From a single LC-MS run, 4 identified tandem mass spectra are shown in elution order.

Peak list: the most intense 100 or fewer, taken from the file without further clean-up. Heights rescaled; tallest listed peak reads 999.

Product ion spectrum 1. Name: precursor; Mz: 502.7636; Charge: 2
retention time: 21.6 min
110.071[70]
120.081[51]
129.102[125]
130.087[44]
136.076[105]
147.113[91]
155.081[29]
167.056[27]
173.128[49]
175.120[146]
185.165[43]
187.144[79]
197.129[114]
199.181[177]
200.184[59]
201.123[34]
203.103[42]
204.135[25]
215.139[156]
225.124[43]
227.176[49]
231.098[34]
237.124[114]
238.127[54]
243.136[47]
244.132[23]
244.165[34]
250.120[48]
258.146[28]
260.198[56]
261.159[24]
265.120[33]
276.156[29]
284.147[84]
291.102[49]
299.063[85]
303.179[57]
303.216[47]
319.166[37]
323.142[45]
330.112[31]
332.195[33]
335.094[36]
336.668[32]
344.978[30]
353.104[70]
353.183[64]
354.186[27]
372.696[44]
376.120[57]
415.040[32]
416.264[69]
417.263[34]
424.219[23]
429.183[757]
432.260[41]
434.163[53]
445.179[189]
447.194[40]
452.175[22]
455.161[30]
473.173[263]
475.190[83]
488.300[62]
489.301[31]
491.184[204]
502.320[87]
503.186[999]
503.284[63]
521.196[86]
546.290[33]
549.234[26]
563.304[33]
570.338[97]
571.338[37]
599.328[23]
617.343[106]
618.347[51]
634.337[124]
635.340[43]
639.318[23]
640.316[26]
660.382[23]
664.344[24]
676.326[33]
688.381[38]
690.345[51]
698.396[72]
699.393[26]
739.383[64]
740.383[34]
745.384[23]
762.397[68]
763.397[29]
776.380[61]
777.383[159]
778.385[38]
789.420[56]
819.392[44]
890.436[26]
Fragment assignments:
175.120,y1
215.139,a2
225.124,b2-18
243.136,b2
303.179,y2
353.183,b3-18
354.186,b3-18 M+1
416.264,y3
424.219,b4-18
563.304,y4
570.338,y5-64
571.338,y5-64 M+1
634.337,y5
635.340,y5 M+1
698.396,y6-64
762.397,y6
763.397,y6 M+1
Best hit: ELQAM(+15.99)LQR (good)
Matched intensity: 15%

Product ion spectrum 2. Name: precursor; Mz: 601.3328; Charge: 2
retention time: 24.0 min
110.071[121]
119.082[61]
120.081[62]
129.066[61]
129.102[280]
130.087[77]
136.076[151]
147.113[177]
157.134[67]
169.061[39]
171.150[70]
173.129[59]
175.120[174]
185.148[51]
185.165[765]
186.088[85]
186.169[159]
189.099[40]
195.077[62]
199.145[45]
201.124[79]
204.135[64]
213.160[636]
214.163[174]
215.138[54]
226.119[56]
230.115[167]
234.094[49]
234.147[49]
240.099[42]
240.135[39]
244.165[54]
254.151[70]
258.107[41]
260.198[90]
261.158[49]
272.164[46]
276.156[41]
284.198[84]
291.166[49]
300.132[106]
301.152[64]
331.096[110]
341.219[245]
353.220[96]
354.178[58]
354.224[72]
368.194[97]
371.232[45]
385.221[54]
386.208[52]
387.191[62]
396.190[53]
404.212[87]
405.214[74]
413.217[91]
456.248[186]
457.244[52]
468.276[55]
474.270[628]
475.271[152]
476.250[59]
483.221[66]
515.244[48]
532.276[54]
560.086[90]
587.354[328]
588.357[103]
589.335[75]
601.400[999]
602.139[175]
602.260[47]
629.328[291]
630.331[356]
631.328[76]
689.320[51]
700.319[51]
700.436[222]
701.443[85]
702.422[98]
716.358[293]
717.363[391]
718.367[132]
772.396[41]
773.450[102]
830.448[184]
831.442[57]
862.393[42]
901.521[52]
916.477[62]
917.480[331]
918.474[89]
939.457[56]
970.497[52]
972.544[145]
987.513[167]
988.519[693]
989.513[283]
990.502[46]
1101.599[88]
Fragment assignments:
129.102,y1-18
130.087,y1-17
147.113,y1
204.135,y2
230.115,b2
291.166,y3
301.152,b3
476.250,y5
483.221,b5-17
589.335,y6
702.422,y7
773.450,y8
901.521,y9
972.544,y10
Best hit: TQAQALLANSGK (good)
Matched intensity: 11%; From protein: RE18169p (Dmel\CG12576, Q9VR57)

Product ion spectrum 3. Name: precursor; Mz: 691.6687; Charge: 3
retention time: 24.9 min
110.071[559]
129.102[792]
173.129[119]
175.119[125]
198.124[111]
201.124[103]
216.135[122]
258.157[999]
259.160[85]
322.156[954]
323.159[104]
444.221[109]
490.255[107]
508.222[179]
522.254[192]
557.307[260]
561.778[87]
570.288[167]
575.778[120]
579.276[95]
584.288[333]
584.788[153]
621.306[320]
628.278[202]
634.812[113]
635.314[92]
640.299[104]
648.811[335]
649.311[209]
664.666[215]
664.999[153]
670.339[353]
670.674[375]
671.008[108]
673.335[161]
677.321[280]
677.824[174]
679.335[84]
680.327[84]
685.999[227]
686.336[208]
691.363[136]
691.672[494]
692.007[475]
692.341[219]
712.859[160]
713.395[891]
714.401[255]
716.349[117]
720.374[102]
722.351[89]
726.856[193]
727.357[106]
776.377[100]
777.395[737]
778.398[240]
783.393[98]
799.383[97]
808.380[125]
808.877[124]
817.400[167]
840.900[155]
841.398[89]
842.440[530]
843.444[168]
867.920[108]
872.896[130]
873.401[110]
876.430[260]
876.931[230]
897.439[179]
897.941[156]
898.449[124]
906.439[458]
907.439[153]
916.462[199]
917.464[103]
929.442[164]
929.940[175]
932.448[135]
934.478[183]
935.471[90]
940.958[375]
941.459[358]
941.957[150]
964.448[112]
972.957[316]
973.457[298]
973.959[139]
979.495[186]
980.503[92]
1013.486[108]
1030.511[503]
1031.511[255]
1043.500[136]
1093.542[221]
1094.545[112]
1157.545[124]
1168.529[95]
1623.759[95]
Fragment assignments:
110.071,imm(H)
173.129,internal SL-28
175.119,y1
198.124,b2-18
201.124,internal SL
216.135,b2
258.157,y2-64
259.160,y2-64 M+1
322.156,y2
323.159,y2 M+1
444.221,y4-64
490.255,y9-64^2
508.222,y4
522.254,y9^2
557.307,y5-64
575.778,b10-17^2
579.276,y10^2
584.288,b10^2
584.788,b10^2 M+1
621.306,y5
640.299,b11-17^2
648.811,b11^2
649.311,b11^2 M+1
670.339,p-64^3
670.674,p-64^3 M+1
671.008,p-64^3 M+2
677.321,b12^2
677.824,b12^2 M+1
679.335,y12^2
685.999,p-17^3
686.336,p-17^3 M+1
691.672,p^3
692.007,p^3 M+1
692.341,p^3 M+2
713.395,y7-64
714.401,y7-64 M+1
716.349,b6
720.374,y6
726.856,b13^2
727.357,b13^2 M+1
776.377,y14-64^2
777.395,y7
778.398,y7 M+1
783.393,b14^2
799.383,b7-18
808.380,y14^2
808.877,y14^2 M+1
817.400,b7
840.900,y15-64^2
841.398,y15-64^2 M+1
842.440,y8-64
843.444,y8-64 M+1
867.920,b16-17^2
872.896,y15^2
873.401,y15^2 M+1
876.430,b16^2
876.931,b16^2 M+1
897.439,y16-64^2
897.941,y16-64^2 M+1
898.449,y16-64^2 M+2
906.439,y8
907.439,y8 M+1
916.462,b8
917.464,b8 M+1
929.442,y16^2
929.940,y16^2 M+1
940.958,y17-64^2
941.459,y17-64^2 M+1
941.957,y17-64^2 M+2
964.448,y17-17^2
972.957,y17^2
973.457,y17^2 M+1
973.959,y17^2 M+2
979.495,y9-64
980.503,y9-64 M+1
1013.486,b9-17
1030.511,b9
1031.511,b9 M+1
1043.500,y9
1093.542,y10-64
1094.545,y10-64 M+1
1157.545,y10
Best hit: KSLEEETVNHEGVLADM(+15.99)R (firm)
Matched intensity: 86%

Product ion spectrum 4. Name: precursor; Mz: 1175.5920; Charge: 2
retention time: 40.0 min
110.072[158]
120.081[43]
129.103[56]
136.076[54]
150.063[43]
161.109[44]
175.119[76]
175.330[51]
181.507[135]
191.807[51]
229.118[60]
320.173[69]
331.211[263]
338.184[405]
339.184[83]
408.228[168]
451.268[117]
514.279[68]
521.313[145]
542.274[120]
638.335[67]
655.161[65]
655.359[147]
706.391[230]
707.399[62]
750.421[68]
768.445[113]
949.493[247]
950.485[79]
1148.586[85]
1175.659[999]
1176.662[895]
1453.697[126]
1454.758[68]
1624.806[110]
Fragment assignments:
110.072,imm(H)
120.081,imm(F)
136.076,imm(Y)
175.119,y1
320.173,b3-18
331.211,y3
338.184,b3
339.184,b3 M+1
451.268,b4
1148.586,y10
1453.697,y13
Best hit: SLHIFEGIMSSPEISIYDGVR (good)
Matched intensity: 27%; From protein: Osiris 23 (Osi23, Q9VA75)

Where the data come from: Species sampled: Drosophila melanogaster. Sample conditions: strain: Schneider 2 (S2) cells; material: cultured cells; medium: Sf-900II serum-free medium. Digestion enzyme: trypsin.